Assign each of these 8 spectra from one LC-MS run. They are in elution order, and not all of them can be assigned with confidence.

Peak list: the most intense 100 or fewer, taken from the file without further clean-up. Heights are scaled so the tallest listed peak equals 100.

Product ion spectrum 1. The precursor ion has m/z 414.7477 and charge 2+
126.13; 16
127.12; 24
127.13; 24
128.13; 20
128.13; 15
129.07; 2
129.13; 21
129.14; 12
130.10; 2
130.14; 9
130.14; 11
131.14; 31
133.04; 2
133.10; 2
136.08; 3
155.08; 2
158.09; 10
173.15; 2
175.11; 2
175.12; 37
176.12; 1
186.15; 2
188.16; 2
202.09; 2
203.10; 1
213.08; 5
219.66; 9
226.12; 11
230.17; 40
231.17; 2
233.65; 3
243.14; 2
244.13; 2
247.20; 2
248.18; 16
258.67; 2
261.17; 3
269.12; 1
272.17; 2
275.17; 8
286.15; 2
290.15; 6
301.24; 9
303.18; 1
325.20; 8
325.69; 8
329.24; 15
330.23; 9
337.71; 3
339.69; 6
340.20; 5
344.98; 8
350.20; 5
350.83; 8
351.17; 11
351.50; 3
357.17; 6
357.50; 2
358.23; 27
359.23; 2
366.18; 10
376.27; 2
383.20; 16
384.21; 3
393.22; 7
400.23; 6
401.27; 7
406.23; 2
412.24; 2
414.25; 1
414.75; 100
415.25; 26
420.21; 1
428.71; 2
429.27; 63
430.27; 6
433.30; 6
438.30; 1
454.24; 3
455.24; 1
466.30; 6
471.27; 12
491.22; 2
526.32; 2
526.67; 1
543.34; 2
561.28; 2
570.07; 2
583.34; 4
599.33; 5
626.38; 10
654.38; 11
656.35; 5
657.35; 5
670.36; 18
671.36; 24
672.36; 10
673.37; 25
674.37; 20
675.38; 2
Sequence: (tmt)-AGAPGAR (35%)
Matched peaks: y1 +R = 175.12; y3 +GA = 303.18; y4 +P = 400.23; y5 +A = 471.27; b2 +(tmt)-AG = 358.23; b3 +A = 429.27; b4 +P = 526.32; b5 +G = 583.34; b6 +A = 654.38; y1-NH3 = 158.09; y3-NH3 = 286.15; y4-NH3 = 383.20; y5-NH3 = 454.24; a2 = 330.23; a3 = 401.27; a6 = 626.38; prec-NH3 2+ = 406.23; prec 2+ = 414.75; int. GAP = 226.12; whole tag = 230.17; tag reporter = 126.13; tag reporter = 127.12; tag reporter = 127.13; tag reporter = 128.13; tag reporter = 128.13; tag reporter = 129.13; tag reporter = 129.14; tag reporter = 130.14; tag reporter = 130.14; tag reporter = 131.14; y1 iso1 = 176.12; whole tag iso1 = 231.17; b2 iso1 = 359.23; y4-NH3 iso1 = 384.21; prec 2+ iso1 = 415.25; b3 iso1 = 430.27; y5-NH3 iso1 = 455.24

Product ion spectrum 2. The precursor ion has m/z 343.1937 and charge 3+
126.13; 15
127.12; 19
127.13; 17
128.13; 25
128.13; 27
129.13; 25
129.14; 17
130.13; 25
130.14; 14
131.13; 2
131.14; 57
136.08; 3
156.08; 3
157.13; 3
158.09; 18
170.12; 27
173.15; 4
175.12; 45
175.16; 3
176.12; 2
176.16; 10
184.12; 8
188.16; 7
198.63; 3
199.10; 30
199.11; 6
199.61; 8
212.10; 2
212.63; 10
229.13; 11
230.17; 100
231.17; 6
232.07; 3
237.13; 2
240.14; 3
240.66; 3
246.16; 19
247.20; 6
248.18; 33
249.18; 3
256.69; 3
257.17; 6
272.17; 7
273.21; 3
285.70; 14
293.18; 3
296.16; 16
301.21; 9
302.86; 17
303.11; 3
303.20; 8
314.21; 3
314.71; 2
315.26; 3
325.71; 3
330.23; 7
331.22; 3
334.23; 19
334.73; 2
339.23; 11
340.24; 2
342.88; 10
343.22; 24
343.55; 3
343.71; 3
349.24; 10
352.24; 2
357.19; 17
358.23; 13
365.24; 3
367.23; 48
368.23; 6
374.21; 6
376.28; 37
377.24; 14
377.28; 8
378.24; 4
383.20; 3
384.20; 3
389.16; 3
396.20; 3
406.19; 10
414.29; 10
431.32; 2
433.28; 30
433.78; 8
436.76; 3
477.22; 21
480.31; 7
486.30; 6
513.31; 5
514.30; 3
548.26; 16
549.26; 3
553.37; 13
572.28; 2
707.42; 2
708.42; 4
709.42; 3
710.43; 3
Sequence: no reliable match

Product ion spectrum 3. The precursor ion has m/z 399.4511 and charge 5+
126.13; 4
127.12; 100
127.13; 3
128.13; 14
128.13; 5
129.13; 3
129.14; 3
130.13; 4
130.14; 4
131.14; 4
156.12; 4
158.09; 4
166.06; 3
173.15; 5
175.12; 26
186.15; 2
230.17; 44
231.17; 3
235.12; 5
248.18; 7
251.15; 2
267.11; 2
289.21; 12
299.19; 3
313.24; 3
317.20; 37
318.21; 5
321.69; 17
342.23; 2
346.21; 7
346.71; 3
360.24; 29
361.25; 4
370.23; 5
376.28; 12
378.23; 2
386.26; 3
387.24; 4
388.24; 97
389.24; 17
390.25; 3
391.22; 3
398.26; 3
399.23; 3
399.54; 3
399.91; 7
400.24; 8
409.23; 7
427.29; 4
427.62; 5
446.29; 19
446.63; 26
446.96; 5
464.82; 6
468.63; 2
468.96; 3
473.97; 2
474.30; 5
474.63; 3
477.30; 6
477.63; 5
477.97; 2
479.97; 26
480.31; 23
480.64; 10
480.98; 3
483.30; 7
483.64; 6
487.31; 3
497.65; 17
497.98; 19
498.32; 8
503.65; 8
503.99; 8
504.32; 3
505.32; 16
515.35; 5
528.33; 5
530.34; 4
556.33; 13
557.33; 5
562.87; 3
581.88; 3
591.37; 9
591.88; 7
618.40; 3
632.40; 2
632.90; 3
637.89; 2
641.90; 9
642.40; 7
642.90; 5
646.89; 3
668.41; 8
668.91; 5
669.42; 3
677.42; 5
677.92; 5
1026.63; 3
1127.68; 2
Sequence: (tmt)-SAPATGGVK(tmt)K(tmt)PHR (98%)
Matched peaks: y1 +R = 175.12; y3 +PH = 409.23; y7 3+ = 427.29; y8 3+ +G = 446.29; y9 3+ +T = 479.97; y10 3+ +A = 503.65; b1 +(tmt)-S = 317.20; b2 +A = 388.24; b4 +PA = 556.33; y1-NH3 = 158.09; b2-H2O = 370.23; a1 = 289.21; a2 = 360.24; a4 = 528.33; int. PH = 235.12; whole tag = 230.17; tag reporter = 126.13; tag reporter = 127.12; tag reporter = 127.13; tag reporter = 128.13; tag reporter = 128.13; tag reporter = 129.13; tag reporter = 129.14; tag reporter = 130.13; tag reporter = 130.14; tag reporter = 131.14; whole tag iso1 = 231.17; b1 iso1 = 318.21; a2 iso1 = 361.25; b2 iso1 = 389.24; b2 iso2 = 390.25; y7 3+ iso1 = 427.62; y8 3+ iso1 = 446.63; y8 3+ iso2 = 446.96; y9 3+ iso1 = 480.31; y9 3+ iso2 = 480.64; y9 3+ iso3 = 480.98; y10 3+ iso1 = 503.99; y10 3+ iso2 = 504.32; b4 iso1 = 557.33

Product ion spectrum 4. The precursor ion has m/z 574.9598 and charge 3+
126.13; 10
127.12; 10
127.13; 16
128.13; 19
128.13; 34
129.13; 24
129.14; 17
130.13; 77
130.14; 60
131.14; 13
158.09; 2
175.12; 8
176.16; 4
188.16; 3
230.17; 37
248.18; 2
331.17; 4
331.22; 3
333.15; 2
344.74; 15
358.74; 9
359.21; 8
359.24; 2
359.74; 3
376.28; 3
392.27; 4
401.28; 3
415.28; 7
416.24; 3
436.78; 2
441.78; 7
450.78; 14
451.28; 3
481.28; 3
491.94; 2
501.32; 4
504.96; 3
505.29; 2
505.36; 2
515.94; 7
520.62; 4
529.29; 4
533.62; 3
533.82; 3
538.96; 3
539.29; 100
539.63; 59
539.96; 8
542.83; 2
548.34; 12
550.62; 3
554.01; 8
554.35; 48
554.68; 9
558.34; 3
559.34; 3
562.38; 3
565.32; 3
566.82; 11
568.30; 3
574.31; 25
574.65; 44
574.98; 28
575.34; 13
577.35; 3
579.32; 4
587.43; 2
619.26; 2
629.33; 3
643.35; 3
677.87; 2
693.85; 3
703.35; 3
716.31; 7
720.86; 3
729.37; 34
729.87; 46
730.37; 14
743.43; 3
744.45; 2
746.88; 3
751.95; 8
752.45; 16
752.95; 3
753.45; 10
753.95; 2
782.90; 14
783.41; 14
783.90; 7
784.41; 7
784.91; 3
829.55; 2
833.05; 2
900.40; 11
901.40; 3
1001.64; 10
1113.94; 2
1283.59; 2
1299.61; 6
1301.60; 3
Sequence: unidentified

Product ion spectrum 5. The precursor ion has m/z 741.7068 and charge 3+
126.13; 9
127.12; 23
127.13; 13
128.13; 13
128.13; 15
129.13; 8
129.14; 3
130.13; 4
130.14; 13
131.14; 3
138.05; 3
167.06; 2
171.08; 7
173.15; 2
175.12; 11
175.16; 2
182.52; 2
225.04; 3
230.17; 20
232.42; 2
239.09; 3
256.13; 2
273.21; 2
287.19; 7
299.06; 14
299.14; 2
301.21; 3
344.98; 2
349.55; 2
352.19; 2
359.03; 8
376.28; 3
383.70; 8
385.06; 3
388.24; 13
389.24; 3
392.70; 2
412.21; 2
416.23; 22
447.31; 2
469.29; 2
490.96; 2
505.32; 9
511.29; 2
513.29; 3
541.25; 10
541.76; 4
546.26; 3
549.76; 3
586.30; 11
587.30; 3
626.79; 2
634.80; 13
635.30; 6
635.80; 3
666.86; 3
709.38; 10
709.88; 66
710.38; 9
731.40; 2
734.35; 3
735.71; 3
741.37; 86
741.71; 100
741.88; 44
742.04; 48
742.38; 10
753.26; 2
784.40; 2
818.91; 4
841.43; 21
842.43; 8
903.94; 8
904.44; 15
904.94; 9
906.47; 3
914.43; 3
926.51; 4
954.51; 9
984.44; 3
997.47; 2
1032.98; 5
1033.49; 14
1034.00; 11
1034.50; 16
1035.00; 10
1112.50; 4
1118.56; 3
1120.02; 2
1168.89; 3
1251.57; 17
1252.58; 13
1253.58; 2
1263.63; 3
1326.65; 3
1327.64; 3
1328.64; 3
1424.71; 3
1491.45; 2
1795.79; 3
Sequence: no peptide assigned

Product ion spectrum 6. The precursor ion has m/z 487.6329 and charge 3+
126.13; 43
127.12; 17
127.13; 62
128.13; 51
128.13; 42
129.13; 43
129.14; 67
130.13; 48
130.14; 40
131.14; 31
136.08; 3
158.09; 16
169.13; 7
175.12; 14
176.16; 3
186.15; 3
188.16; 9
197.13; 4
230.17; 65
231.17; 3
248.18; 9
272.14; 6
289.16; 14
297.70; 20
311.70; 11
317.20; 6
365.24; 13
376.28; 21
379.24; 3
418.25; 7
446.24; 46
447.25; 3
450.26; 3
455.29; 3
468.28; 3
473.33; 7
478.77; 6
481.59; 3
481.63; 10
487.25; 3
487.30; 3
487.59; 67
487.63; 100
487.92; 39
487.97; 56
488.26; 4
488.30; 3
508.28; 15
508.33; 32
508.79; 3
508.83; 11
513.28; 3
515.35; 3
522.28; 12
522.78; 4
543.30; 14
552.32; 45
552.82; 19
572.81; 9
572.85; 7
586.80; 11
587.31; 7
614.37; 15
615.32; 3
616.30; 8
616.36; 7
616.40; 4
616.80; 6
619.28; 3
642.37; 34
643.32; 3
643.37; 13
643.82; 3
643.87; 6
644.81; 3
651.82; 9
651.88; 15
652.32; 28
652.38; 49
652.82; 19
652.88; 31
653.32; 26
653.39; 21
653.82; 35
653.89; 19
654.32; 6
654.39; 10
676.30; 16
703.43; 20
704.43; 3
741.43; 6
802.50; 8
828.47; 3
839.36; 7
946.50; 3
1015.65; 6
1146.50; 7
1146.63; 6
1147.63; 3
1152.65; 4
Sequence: (tmt)-SEPVVSTRK(tmt) (90%)
Matched peaks: y1 +K(tmt) = 376.28; y7 = 1015.65; y7 2+ = 508.33; y8 2+ +E = 572.85; b1 +(tmt)-S = 317.20; b2 +E = 446.24; b3 +P = 543.30; b4 +V = 642.37; b5 +V = 741.43; b6 +S = 828.47; y2-NH3 = 515.35; y3-NH3 = 616.40; y4-NH3 = 703.43; y5-NH3 = 802.50; a2 = 418.25; a4 = 614.37; prec-H2O 3+ = 481.63; prec 3+ = 487.63; whole tag = 230.17; tag reporter = 126.13; tag reporter = 127.12; tag reporter = 127.13; tag reporter = 128.13; tag reporter = 128.13; tag reporter = 129.13; tag reporter = 129.14; tag reporter = 130.13; tag reporter = 130.14; tag reporter = 131.14; whole tag iso1 = 231.17; b2 iso1 = 447.25; prec 3+ iso1 = 487.97; prec 3+ iso2 = 488.30; y7 2+ iso1 = 508.83; b4 iso1 = 643.37; y4-NH3 iso1 = 704.43

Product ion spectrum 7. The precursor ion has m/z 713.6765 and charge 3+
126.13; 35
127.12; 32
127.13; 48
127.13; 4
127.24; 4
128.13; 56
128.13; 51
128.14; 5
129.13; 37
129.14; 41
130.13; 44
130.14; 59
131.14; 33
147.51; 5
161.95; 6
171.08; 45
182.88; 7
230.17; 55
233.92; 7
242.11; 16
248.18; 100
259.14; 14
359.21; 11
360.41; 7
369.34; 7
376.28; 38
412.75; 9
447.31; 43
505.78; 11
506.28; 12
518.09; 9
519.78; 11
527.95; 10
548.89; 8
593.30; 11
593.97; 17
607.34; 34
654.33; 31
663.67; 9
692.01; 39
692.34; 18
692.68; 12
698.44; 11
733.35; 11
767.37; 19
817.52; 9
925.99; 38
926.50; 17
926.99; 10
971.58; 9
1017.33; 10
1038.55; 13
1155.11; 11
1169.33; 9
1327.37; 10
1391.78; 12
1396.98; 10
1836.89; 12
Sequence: unidentified

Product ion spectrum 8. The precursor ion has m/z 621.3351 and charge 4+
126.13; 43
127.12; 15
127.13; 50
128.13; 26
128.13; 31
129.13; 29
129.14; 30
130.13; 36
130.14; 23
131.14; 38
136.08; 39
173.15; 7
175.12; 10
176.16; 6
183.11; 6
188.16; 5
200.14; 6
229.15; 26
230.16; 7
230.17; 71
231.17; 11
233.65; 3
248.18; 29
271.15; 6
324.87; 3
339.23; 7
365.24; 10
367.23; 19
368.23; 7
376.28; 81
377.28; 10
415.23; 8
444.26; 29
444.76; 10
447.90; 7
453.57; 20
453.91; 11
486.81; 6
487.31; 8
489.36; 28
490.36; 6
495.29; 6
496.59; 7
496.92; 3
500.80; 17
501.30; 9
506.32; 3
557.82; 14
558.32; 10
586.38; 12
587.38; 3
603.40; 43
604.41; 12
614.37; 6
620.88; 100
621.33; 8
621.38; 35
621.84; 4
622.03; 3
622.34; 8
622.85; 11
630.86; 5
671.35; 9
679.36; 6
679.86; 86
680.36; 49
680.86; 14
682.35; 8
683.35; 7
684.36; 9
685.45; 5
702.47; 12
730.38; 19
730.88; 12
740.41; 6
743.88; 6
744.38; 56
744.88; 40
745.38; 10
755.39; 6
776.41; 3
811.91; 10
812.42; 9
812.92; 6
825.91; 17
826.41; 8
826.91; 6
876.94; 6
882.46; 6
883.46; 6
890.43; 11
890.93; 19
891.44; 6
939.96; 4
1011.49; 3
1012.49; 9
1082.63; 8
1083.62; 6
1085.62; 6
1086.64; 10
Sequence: no reliable match

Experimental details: Species: Homo sapiens. Experimental condition: material: lung tissue; clinical group: never-smoker lung adenocarcinoma without EGFR or ALK alteration; extract: tryptic peptides, high-pH reversed-phase fraction, global proteome; fraction: 19. Proteins were proteolysed with trypsin. For these measurements the instrument was Q Exactive and fragmentation was done by HCD.